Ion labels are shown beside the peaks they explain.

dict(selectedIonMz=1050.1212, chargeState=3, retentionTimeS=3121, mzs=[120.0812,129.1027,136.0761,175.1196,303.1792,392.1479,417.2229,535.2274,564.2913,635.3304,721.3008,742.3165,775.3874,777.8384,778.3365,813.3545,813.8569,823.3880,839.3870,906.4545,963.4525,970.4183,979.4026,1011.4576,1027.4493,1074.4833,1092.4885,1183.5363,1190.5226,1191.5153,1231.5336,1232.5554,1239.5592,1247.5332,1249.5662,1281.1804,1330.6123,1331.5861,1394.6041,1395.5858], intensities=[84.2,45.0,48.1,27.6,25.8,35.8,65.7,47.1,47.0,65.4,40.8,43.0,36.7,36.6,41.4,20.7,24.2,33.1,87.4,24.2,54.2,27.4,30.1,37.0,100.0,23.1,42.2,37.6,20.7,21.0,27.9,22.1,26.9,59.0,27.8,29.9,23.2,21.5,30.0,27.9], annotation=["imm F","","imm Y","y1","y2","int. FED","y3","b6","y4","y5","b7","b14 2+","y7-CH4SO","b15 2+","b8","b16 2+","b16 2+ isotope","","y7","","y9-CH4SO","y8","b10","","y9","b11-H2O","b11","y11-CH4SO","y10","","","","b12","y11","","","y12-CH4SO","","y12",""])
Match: DGHGPAWGNSLFEDAAEFGYGMGM(+15.99)AFNQR (confidence 80%) or DGHGPAWGNSLFEDAAEFGYGM(+15.99)GMAFNQR (confidence 20%)
Organism: Nitratidesulfovibrio vulgaris
Measured neutral mass: 3147.342 Da

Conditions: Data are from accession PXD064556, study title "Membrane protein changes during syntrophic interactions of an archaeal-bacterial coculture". Organisms in this study: Nitratidesulfovibrio vulgaris str. Hildenborough and Methanococcus maripaludis S2. The sample: material: whole cells; medium: CCMA medium, anaerobic, 37 °C; time: stationary phase. Digestion of the proteins employed trypsin. The peptide ions were fragmented by HCD; the mass spectrometer was Orbitrap Exploris 480.